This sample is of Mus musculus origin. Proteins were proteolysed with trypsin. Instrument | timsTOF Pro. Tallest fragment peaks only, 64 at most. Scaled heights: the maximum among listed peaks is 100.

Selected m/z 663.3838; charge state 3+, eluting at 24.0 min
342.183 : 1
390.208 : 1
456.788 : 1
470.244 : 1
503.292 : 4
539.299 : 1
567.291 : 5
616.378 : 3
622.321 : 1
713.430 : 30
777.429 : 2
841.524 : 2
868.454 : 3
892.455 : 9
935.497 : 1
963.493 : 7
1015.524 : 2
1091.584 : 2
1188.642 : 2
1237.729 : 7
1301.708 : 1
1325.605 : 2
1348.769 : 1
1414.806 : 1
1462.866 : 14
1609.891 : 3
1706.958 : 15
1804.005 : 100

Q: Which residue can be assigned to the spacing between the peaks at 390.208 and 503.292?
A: The observed gap, 113.084, agrees with the residue mass of leucine or isoleucine (L/I), 113.084.

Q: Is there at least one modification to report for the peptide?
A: Nope.

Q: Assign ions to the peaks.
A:
390.208 → y3
503.292 → y4
616.378 → y5
713.430 → y6
841.524 → y7
456.788 → y8^2
1237.729 → y11
1609.891 → y14
1706.958 → y15
1804.005 → y16
1348.769 → y12-NH3
342.183 → int. PPF
567.291 → int. PPFPQ
622.321 → int. PQPLDA

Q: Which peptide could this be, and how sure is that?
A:
#1 IAPPFPQPLDAKPLLSQR	very strong, 99%

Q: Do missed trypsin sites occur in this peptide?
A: No.

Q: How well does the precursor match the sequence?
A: With a calculated m/z of 663.3824, the error comes to +2.1 ppm.